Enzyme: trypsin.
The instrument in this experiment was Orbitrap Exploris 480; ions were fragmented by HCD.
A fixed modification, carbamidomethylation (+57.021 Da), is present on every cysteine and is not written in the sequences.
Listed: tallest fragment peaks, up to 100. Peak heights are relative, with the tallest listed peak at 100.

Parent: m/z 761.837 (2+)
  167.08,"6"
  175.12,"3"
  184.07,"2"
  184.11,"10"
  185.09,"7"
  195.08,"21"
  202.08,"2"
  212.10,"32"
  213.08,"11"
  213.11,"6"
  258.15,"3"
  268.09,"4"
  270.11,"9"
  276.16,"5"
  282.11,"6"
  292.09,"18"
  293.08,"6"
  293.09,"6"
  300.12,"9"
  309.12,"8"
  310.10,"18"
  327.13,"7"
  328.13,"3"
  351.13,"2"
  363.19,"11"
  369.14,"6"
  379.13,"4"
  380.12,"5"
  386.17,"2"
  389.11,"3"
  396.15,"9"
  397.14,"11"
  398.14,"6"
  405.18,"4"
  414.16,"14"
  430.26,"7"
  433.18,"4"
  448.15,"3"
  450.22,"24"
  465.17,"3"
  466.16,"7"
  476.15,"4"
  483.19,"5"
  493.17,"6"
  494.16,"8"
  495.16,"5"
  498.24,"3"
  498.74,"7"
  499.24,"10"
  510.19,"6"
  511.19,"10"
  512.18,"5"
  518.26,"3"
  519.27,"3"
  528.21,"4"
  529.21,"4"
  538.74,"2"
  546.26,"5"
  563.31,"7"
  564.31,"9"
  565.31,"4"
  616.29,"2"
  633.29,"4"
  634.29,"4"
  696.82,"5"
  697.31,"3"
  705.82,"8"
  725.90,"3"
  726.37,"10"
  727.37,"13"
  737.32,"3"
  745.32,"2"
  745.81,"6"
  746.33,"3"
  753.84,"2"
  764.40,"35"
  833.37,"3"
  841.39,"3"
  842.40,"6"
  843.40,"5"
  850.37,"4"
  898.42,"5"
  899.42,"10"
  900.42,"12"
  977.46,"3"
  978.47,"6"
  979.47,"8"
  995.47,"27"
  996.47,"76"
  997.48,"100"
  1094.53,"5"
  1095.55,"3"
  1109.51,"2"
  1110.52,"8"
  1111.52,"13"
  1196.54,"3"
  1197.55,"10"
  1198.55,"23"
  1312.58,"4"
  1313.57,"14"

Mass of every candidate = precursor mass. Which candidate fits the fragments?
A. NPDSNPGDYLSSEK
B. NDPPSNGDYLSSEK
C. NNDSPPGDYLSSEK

Result: A, NPDSNPGDYLSSEK. Per candidate, the matched b and y ions number 15 for A, 9 for B and 10 for C.

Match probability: 0.99
Assignments: b2 = 212.10; y9 = 995.47; y4 = 450.22; b2-NH3 = 195.08; b3-NH3 = 310.10; b4 = 414.16; b4-NH3 = 397.14; y3 = 363.19; a2 = 184.11; y6 = 726.37; b5-NH3 = 511.19; int(PGD) = 270.11; int(PDS) = 300.12; b4-H2O = 396.15; b3-H2O = 309.12; y5 = 563.31; b3 = 327.13; b5-H2O = 510.19; int(PDS-H2O) = 282.11; y10-H2O^2+ = 546.26; y8 = 898.42; y2 = 276.16; b5 = 528.21; int(PGDY) = 433.18; int(PGDYLS) = 633.29; y2-H2O = 258.15; y7 = 841.39; y11 = 1196.54; y9-H2O = 977.46; y9^2+ = 498.24; y10 = 1109.51; a4 = 386.17